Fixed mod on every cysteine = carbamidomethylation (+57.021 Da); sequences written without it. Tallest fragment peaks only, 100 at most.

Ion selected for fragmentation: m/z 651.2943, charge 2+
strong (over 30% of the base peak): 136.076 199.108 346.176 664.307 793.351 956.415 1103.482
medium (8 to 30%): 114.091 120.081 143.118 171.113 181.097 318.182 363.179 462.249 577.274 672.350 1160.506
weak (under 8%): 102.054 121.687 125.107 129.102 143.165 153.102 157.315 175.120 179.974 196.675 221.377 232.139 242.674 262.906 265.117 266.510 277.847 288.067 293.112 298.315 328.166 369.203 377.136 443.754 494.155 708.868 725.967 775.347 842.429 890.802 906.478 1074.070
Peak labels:
y1 175.120
y2 232.139
y3 363.179
y4 462.249
y5 577.274
y6 664.307
y7 793.351
y8 956.415
y9 1103.482
y10 1160.506
b2 199.108
b3 346.176
y7-H2O 775.347
b2-H2O 181.097
b3-H2O 328.166
a1 114.091
a2 171.113
a3 318.182
int. YE-CO 265.117
int. YE 293.112
Imm-E 102.054
Imm-F 120.081
Imm-Y 136.076
Top candidate: (ac)-VGFYESDVMGR (high)
PTMs: acetylation on the N-terminus
Calculated mass: 1300.5758 Da
Mass error: -1.3 ppm
Explained intensity: 85%
Bonds covered: 10 of 10
Taxon: Homo sapiens

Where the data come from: Sample from Homo sapiens. enzyme=trypsin. Acquired with HCD fragmentation.